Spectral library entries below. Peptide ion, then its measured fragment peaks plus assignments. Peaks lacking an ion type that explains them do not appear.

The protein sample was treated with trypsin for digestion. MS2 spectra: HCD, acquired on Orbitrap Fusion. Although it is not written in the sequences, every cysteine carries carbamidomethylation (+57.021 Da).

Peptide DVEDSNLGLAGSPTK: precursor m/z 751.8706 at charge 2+
mz 129.10 | rel 17 | label y1-18
mz 130.09 | rel 6 | label y1-17
mz 147.11 | rel 10 | label y1
mz 187.11 | rel 100 | label a2
mz 201.12 | rel 6 | label VE-28 internal
mz 215.10 | rel 39 | label b2
mz 228.13 | rel 5 | label NL internal
mz 229.12 | rel 5 | label VE internal
mz 245.08 | rel 8 | label ED internal
mz 327.20 | rel 5 | label y3-18
mz 332.11 | rel 5 | label EDS internal
mz 344.15 | rel 11 | label b3
mz 345.21 | rel 39 | label y3
mz 432.25 | rel 13 | label y4
mz 459.17 | rel 6 | label b4
mz 471.26 | rel 7 | label y5-18
mz 489.27 | rel 28 | label y5
mz 528.19 | rel 5 | label b5-18
mz 546.20 | rel 7 | label b5
mz 560.30 | rel 32 | label y6
mz 673.39 | rel 10 | label y7
mz 730.41 | rel 70 | label y8
mz 773.33 | rel 15 | label b7
mz 843.50 | rel 20 | label y9
mz 957.54 | rel 18 | label y10
mz 1044.57 | rel 13 | label y11
mz 1142.57 | rel 5 | label y12-17
mz 1159.59 | rel 29 | label y12
mz 1255.58 | rel 5 | label b13
mz 1288.64 | rel 20 | label y13
Confidence: 99%

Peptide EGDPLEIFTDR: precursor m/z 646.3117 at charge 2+
mz 120.08 | rel 24 | label immonium F
mz 169.06 | rel 9 | label b2-18
mz 175.12 | rel 37 | label y1
mz 183.15 | rel 34 | label PL-28 internal
mz 211.14 | rel 24 | label PL internal
mz 284.09 | rel 26 | label b3-18
mz 290.15 | rel 12 | label y2
mz 302.10 | rel 9 | label b3
mz 340.19 | rel 34 | label PLE internal
mz 381.14 | rel 36 | label b4-18
mz 391.19 | rel 21 | label y3
mz 453.27 | rel 6 | label PLEI internal
mz 486.76 | rel 10 | label y8-18^2+
mz 494.23 | rel 17 | label b5-18
mz 495.77 | rel 78 | label y8^2+
mz 512.23 | rel 8 | label b5
mz 538.26 | rel 80 | label y4
mz 623.26 | rel 8 | label b6-18
mz 641.27 | rel 10 | label b6
mz 651.35 | rel 90 | label y5
mz 754.37 | rel 6 | label b7
mz 762.37 | rel 10 | label y6-18
mz 780.39 | rel 100 | label y6
mz 893.47 | rel 30 | label y7
mz 990.52 | rel 63 | label y8
mz 1105.55 | rel 9 | label y9
Confidence: 99%

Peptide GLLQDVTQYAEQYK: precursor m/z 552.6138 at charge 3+
mz 129.10 | rel 26 | label y1-18
mz 136.08 | rel 100 | label immonium Y
mz 143.12 | rel 80 | label a2
mz 147.11 | rel 25 | label y1
mz 171.11 | rel 23 | label b2
mz 284.20 | rel 16 | label b3
mz 310.18 | rel 19 | label y2
mz 357.18 | rel 21 | label LQD internal
mz 444.21 | rel 14 | label QDVT internal
mz 456.22 | rel 19 | label y7-18^2+
mz 492.21 | rel 15 | label QYAE internal
mz 527.28 | rel 13 | label b5
mz 549.27 | rel 13 | label y4-18
mz 567.28 | rel 20 | label y4
mz 626.35 | rel 15 | label b6
mz 638.32 | rel 68 | label y5
mz 678.32 | rel 18 | label y11-17^2+
mz 801.38 | rel 72 | label y6
mz 912.42 | rel 25 | label y7-17
mz 929.44 | rel 18 | label y7
mz 1030.48 | rel 17 | label y8
Confidence: 99%

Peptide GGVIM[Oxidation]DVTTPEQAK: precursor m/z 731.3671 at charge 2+
mz 129.10 | rel 20 | label y1-18
mz 147.11 | rel 14 | label y1
mz 157.10 | rel 6 | label GV internal
mz 186.12 | rel 11 | label a3
mz 201.12 | rel 6 | label y2-17
mz 214.12 | rel 56 | label b3
mz 218.15 | rel 11 | label y2
mz 261.13 | rel 13 | label IM[Oxidation] internal
mz 263.07 | rel 14 | label M[Oxidation]D internal
mz 299.21 | rel 16 | label a4
mz 327.20 | rel 20 | label b4
mz 329.18 | rel 6 | label y3-17
mz 346.21 | rel 13 | label y3
mz 355.16 | rel 11 | label PEQ internal
mz 362.14 | rel 13 | label M[Oxidation]DV internal
mz 376.15 | rel 17 | label IM[Oxidation]D internal
mz 410.24 | rel 13 | label b5-64
mz 426.20 | rel 6 | label PEQA internal
mz 474.24 | rel 7 | label b5
mz 475.22 | rel 11 | label VIM[Oxidation]D internal
mz 555.28 | rel 6 | label y5-17
mz 572.30 | rel 100 | label y5
mz 589.27 | rel 6 | label b6
mz 592.81 | rel 8 | label y11-64^2+
mz 624.81 | rel 8 | label y11^2+
mz 673.35 | rel 36 | label y6
mz 699.36 | rel 9 | label precursor-64^2+
mz 774.40 | rel 79 | label y7
mz 873.47 | rel 27 | label y8
mz 988.49 | rel 64 | label y9
mz 1071.53 | rel 24 | label y10-64
mz 1135.53 | rel 54 | label y10
Confidence: 99%

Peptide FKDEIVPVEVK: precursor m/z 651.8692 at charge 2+
mz 120.08 | rel 21 | label immonium F
mz 129.10 | rel 100 | label y1-18
mz 130.09 | rel 7 | label y1-17
mz 147.11 | rel 12 | label y1
mz 197.13 | rel 6 | label VP internal
mz 228.17 | rel 4 | label y2-18
mz 245.08 | rel 4 | label DE internal
mz 246.18 | rel 21 | label y2
mz 259.14 | rel 4 | label b2-17
mz 276.17 | rel 26 | label b2
mz 326.17 | rel 20 | label PVE internal
mz 357.21 | rel 10 | label y3-18
mz 358.16 | rel 9 | label DEI internal
mz 375.22 | rel 4 | label y3
mz 391.20 | rel 10 | label b3
mz 425.24 | rel 13 | label VPVE internal
mz 457.23 | rel 5 | label DEIV internal
mz 486.26 | rel 3 | label KDEI internal
mz 502.23 | rel 3 | label b4-18
mz 520.24 | rel 4 | label b4
mz 571.34 | rel 63 | label y5
mz 578.33 | rel 20 | label y10^2+
mz 633.33 | rel 8 | label b5
mz 670.41 | rel 25 | label y6
mz 704.40 | rel 6 | label a6
mz 732.39 | rel 13 | label b6
mz 783.50 | rel 14 | label y7
mz 912.54 | rel 14 | label y8
mz 1027.56 | rel 64 | label y9
mz 1057.55 | rel 8 | label b9
Confidence: 99%